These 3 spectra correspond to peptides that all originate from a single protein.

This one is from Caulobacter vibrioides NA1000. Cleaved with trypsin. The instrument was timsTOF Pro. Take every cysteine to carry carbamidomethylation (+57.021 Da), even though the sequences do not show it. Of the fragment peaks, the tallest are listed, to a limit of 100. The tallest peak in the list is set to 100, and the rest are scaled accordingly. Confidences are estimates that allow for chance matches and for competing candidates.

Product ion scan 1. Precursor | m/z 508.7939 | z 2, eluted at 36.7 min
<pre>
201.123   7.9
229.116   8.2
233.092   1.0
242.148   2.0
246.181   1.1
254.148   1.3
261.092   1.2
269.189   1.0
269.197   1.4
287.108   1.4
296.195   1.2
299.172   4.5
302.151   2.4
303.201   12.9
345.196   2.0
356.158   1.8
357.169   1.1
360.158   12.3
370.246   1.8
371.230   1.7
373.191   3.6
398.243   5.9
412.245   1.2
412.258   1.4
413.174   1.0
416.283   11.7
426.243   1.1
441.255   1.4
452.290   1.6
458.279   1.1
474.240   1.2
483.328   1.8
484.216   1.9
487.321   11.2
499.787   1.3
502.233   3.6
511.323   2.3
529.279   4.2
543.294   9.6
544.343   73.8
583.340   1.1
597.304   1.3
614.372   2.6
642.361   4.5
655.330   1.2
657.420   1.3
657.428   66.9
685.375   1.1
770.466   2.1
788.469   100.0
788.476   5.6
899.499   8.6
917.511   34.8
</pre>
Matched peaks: 246.181: y2, 303.201: y3, 416.283: y4, 487.321: y5, 544.343: y6, 657.428: y7, 788.469: y8, 917.511: y9, 229.116: b2, 360.158: b3, 899.499: y9-H2O, 201.123: a2, 499.787: p-H2O++, 242.148: internal LGA, 299.172: internal GAIG, 302.151: internal MLG, 373.191: internal MLGA
Peptide matches:
1) VEMLGAIGVK 99%

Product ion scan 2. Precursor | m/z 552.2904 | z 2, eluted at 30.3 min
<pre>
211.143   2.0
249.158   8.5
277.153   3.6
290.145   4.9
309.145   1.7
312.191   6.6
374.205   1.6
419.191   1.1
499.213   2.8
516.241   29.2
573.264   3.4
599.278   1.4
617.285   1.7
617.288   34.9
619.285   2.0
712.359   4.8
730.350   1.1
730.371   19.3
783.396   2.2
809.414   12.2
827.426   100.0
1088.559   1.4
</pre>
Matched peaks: 290.145: y2, 419.191: y3, 516.241: y4, 617.288: y5, 309.145: y5++, 730.371: y6, 827.426: y7, 277.153: b2, 374.205: b3, 499.213: y4-NH3, 599.278: y5-H2O, 712.359: y6-H2O, 809.414: y7-H2O, 249.158: a2, 211.143: internal LP, 312.191: internal PLT
Peptide matches:
1) YLPLTPEDR 99%

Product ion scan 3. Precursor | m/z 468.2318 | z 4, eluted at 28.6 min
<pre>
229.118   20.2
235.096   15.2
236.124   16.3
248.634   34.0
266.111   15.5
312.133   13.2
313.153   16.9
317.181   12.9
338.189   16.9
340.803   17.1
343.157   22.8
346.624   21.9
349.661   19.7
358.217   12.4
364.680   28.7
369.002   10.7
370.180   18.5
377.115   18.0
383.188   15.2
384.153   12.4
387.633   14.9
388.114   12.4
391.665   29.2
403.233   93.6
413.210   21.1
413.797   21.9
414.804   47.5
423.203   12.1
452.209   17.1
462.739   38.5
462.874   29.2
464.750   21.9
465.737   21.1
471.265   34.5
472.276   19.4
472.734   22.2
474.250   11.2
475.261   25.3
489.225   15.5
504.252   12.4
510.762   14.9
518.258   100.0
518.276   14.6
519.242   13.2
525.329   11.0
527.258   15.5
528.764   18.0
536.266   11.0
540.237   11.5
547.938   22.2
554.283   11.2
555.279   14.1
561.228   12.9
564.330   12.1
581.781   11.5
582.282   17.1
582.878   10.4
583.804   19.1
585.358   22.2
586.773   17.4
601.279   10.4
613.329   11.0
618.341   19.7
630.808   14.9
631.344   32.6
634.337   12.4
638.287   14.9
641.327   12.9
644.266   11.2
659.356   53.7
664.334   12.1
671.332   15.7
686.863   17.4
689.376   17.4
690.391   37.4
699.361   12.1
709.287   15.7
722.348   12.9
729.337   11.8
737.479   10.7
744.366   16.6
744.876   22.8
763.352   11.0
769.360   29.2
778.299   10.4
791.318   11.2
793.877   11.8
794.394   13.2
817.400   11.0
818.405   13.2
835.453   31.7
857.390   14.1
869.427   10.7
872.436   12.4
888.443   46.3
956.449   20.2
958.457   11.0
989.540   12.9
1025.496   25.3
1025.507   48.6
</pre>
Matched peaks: 403.233: y3, 518.258: y4, 631.344: y5, 817.400: y7, 888.443: y8, 1025.496: y9, 581.781: y10++, 686.863: y12++, 744.366: y13++, 383.188: b4, 527.258: b10++, 613.329: y5-H2O, 504.252: y9-H2O++, 869.427: y16-NH3++, 266.111: b3-H2O, 659.356: internal PVDLPH
Peptide matches:
1) DAPVDLPHHAGELDVER 99%

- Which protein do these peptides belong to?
  Probable glycine dehydrogenase (decarboxylating) subunit 1 (gcvPA, B8H4V4).

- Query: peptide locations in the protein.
  YLPLTPEDR (3-11), VEMLGAIGVK (12-21), DAPVDLPHHAGELDVER (37-53).

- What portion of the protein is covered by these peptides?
  Covered residues: 36/448 (8%).